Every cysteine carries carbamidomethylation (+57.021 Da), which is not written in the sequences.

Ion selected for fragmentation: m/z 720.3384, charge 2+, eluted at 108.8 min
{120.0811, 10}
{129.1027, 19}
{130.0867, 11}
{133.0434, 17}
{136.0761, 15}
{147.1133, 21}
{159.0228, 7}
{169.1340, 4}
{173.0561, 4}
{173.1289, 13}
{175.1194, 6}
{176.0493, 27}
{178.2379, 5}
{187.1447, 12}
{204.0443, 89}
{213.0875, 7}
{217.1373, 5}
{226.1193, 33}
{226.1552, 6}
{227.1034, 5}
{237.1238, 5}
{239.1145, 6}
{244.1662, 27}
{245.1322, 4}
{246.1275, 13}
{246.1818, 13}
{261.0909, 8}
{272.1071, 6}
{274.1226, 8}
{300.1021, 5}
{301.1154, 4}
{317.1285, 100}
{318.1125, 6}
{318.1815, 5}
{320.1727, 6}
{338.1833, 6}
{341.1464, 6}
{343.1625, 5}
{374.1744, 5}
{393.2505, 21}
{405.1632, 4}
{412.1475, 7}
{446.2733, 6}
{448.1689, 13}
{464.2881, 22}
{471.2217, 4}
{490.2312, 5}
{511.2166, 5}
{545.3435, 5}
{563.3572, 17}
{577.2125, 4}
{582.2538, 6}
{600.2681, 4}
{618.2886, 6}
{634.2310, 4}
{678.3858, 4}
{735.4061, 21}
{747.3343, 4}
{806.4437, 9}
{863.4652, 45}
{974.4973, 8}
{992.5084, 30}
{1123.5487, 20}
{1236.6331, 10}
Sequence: (carb)-CLMEGAGDVAFVK
Posterior probability: 0.90
Could also be: nothing close
Modified residues: carbamylation on the N-terminus
Intensity explained: 70%
Cleavages seen: 12 of 12
From protein: Serotransferrin (TF, Q29443)
Species: Bos taurus
Measured neutral mass: 1438.662 Da
Identified fragments:
{120.0811, 10} "F immonium"
{129.1027, 19} "y1-H2O"
{130.0867, 11} "y1-NH3"
{133.0434, 17} "C(cam) immonium"
{136.0761, 15} "?"
{147.1133, 21} "y1"
{159.0228, 7} "?"
{169.1340, 4} "?"
{173.0561, 4} "int(GD)"
{173.1289, 13} "?"
{175.1194, 6} "?"
{176.0493, 27} "a1"
{178.2379, 5} "?"
{187.1447, 12} "?"
{204.0443, 89} "b1"
{213.0875, 7} "?"
{217.1373, 5} "int(LM-CO)"
{226.1193, 33} "?"
{226.1552, 6} "?"
{227.1034, 5} "?"
{237.1238, 5} "?"
{239.1145, 6} "?"
{244.1662, 27} "?"
{245.1322, 4} "int(LM)"
{246.1275, 13} "?"
{246.1818, 13} "y2"
{261.0909, 8} "int(ME)"
{272.1071, 6} "?"
{274.1226, 8} "?"
{300.1021, 5} "int(MEG-H2O)"
{301.1154, 4} "int(GAGD)"
{317.1285, 100} "b2"
{318.1125, 6} "int(MEG)"
{318.1815, 5} "int(VAF)"
{320.1727, 6} "?"
{338.1833, 6} "?"
{341.1464, 6} "?"
{343.1625, 5} "int(AGDV)"
{374.1744, 5} "int(LME)"
{393.2505, 21} "y3"
{405.1632, 4} "?"
{412.1475, 7} "?"
{446.2733, 6} "?"
{448.1689, 13} "b3"
{464.2881, 22} "y4"
{471.2217, 4} "?"
{490.2312, 5} "?"
{511.2166, 5} "?"
{545.3435, 5} "?"
{563.3572, 17} "y5"
{577.2125, 4} "b4"
{582.2538, 6} "?"
{600.2681, 4} "?"
{618.2886, 6} "?"
{634.2310, 4} "b5"
{678.3858, 4} "y6"
{735.4061, 21} "y7"
{747.3343, 4} "?"
{806.4437, 9} "y8"
{863.4652, 45} "y9"
{974.4973, 8} "y10-H2O"
{992.5084, 30} "y10"
{1123.5487, 20} "y11"
{1236.6331, 10} "y12"

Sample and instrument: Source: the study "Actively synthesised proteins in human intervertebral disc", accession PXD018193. Source species: Homo sapiens. The sample: material: nucleus pulposus; clinical group: adolescent idiopathic scoliosis (young, non-degenerated); treatment: ex vivo explant culture with heavy arginine and lysine in hypoxia (1% oxygen); time: 7 days; medium: arginine- and lysine-free alpha-MEM with 10% dialysed FBS, Arg6 and Lys4. The sample was digested using trypsin. For these measurements the instrument was Orbitrap Fusion Lumos and fragmentation was done by HCD.